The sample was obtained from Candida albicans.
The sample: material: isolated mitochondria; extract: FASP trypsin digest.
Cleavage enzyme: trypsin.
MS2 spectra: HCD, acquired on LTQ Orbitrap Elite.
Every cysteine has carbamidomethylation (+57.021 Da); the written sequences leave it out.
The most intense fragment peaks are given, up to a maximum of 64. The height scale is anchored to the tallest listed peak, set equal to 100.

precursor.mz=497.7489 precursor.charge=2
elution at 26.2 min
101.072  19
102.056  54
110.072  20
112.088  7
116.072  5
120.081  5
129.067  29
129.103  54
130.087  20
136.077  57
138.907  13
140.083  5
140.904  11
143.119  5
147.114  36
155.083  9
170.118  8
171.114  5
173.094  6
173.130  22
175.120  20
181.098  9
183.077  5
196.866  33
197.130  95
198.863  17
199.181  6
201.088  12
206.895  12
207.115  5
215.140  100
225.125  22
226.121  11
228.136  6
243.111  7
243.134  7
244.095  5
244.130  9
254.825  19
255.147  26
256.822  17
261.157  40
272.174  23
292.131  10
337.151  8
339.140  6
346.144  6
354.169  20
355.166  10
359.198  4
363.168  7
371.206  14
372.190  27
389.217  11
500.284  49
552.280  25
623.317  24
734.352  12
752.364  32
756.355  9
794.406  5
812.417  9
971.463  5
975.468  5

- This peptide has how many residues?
  Residues: 8.

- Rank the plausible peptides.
  EIEAYQNK 0.99

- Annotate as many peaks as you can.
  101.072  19 Q immonium
102.056  54 a1
110.072  20 ?
112.088  7 ?
116.072  5 ?
120.081  5 ?
129.067  29 ?
129.103  54 y1-H2O
130.087  20 y1-NH3
136.077  57 Y immonium
138.907  13 ?
140.083  5 ?
140.904  11 ?
143.119  5 ?
147.114  36 y1
155.083  9 ?
170.118  8 ?
171.114  5 ?
173.094  6 EA-CO internal
173.130  22 ?
175.120  20 ?
181.098  9 ?
183.077  5 EA-H2O internal
196.866  33 ?
197.130  95 ?
198.863  17 ?
199.181  6 ?
201.088  12 EA internal
206.895  12 ?
207.115  5 ?
215.140  100 a2
225.125  22 b2-H2O
226.121  11 ?
228.136  6 ?
243.111  7 QN internal
243.134  7 b2
244.095  5 ?
244.130  9 y2-NH3
254.825  19 ?
255.147  26 ?
256.822  17 ?
261.157  40 y2
272.174  23 ?
292.131  10 YQ internal
337.151  8 ?
339.140  6 ?
346.144  6 ?
354.169  20 b3-H2O
355.166  10 ?
359.198  4 ?
363.168  7 AYQ internal
371.206  14 y3-H2O
372.190  27 y3-NH3
389.217  11 y3
500.284  49 ?
552.280  25 y4
623.317  24 y5
734.352  12 y6-H2O
752.364  32 y6
756.355  9 ?
794.406  5 ?
812.417  9 ?
971.463  5 ?
975.468  5 ?

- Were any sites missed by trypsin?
  No site was missed.